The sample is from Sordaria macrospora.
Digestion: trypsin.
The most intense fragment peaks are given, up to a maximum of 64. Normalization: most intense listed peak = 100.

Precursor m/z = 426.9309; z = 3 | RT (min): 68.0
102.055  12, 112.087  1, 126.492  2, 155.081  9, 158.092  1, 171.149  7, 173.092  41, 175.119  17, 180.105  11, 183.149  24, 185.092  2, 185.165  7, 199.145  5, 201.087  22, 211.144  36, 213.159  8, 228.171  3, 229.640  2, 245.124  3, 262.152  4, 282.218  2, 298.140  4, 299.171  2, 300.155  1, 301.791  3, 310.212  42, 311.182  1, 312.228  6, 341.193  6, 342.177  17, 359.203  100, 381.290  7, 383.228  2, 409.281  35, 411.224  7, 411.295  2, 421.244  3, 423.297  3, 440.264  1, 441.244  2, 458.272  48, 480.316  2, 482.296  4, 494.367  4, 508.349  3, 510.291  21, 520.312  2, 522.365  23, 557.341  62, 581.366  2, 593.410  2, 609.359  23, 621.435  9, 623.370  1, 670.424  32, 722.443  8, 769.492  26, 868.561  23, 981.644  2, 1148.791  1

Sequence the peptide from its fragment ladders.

Neutral mass 1277.771 Da (precursor m/z 426.9309, 3+).

Here is the y series, read from the C-terminus and starting from water plus a proton (19.018):
y1 175.119: +156.101 = R
y2 262.152: +87.033 = S
y3 359.203: +97.051 = P
y4 458.272: +99.069 = V
y5 557.341: +99.069 = V
y6 670.424: +113.083 = L/I
y7 769.492: +99.068 = V
y8 868.561: +99.069 = V
y9 981.644: +113.083 = L/I
From: last y ion; to: whole peptide (MH+); difference: 297.13 = a gap, left open

In the b series, reading runs from the N-terminus and begins at a proton (1.007):
b2 201.087: +200.080 = a mass that would fit A + E
b3 298.140: +97.053 = P
b4 411.224: +113.084 = L/I
b5 510.291: +99.067 = V
b6 609.359: +99.068 = V
b7 722.443: +113.084 = L/I

These steps get as far as <200.080>PLVVLVVPSR, leaving the gaps open. Leu and Ile weigh the same, so both are written L.

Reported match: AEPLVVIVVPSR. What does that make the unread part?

AE weighs 200.080, for the gap of 200.080.
The whole peptide comes to 1277.771 Da, against 1277.771 measured.

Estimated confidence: firm
Ions assigned:
mz,ion
175.12,y1
262.15,y2
359.20,y3
180.11,y3^2
458.27,y4
229.64,y4^2
557.34,y5
670.42,y6
769.49,y7
868.56,y8
981.64,y9
201.09,b2
298.14,b3
411.22,b4
510.29,b5
609.36,b6
722.44,b7
158.09,y1-NH3
245.12,y2-NH3
341.19,y3-H2O
342.18,y3-NH3
440.26,y4-H2O
441.24,y4-NH3
173.09,a2
383.23,a4
482.30,a5
581.37,a6
171.15,internal-VV-CO
183.15,internal-PL-CO
185.09,internal-PS
185.17,internal-LV-CO
199.15,internal-VV
211.14,internal-PL
213.16,internal-LV
310.21,internal-PLV
312.23,internal-LVV
409.28,internal-PLVV
411.30,internal-VVIV
522.37,internal-PLVVI
621.44,internal-PLVVIV
102.06,imm. E
112.09,imm. R-NH3